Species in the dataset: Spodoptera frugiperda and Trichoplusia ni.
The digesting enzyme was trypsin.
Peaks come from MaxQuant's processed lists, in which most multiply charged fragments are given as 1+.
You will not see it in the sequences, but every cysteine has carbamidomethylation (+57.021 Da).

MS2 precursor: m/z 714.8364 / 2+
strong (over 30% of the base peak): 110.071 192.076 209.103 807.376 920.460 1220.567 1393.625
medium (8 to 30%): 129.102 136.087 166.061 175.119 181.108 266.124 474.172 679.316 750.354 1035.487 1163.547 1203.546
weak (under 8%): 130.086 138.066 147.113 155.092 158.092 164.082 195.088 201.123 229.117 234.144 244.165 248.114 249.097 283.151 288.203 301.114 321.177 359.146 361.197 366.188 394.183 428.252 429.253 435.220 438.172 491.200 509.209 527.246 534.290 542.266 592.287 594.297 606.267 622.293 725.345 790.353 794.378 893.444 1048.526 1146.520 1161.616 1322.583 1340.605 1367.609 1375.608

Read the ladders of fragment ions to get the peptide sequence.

Precursor (2+) at m/z 714.8364: neutral mass 1427.658 Da.

Reading from the C-terminal end, the y series starts at water plus a proton (19.018):
y1 175.119: +156.101 = R
y2 288.203: +113.084 = L/I
y(n) 592.287: +304.084 = residues left unassigned
y(n) 807.376: +215.089 = a gap consistent with N + T, or Q + S
y(n) 920.460: +113.084 = L/I
y(n) 1035.487: +115.027 = D
y(n) 1163.547: +128.060 = Q
y(n) 1220.567: +57.020 = G
Last y ion to MH+: 208.10 = a gap consistent with A + H

The b series goes from the N-terminus, and its starting value is a proton (1.007):
b2 209.103: +208.096 = a gap consistent with A + H
b3 266.124: +57.021 = G
b4 394.183: +128.059 = Q
b5 509.209: +115.026 = D
b6 622.293: +113.084 = L/I
b7 679.316: +57.023 = G
b8 750.354: +71.038 = A

The complement of y 592.287 lies 87.03 from b 750.354: S

Result: {208.096}GQDLGAS{304.084}LR, incomplete where a mass is shown. I and L are not distinguished.

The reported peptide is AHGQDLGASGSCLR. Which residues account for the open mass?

208.096 = AH (calculated 208.096)
304.084 = GSC(+57.02) (calculated 304.084)
Whole peptide: calculated 1427.658 Da, measured 1427.658.

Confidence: 0.99
Fragment assignments:
imm H	110.071
y1-NH3	158.092
y1	175.119
a2	181.108
internal HG	195.088
internal DL-CO	201.123
b2	209.103
internal DL	229.117
b3-H2O	248.114
b3	266.124
y2	288.203
internal GQD	301.114
a4	366.188
b4	394.183
internal HGQD	438.172
b5-H2O	491.200
b5	509.209
y5	592.287
a6	594.297
b6	622.293
b7	679.316
b8	750.354
y8-NH3	790.353
y8	807.376
y9	920.460
y10	1035.487
y11-NH3	1146.520
y11	1163.547
y12-NH3	1203.546
y12	1220.567
y13-NH3	1340.605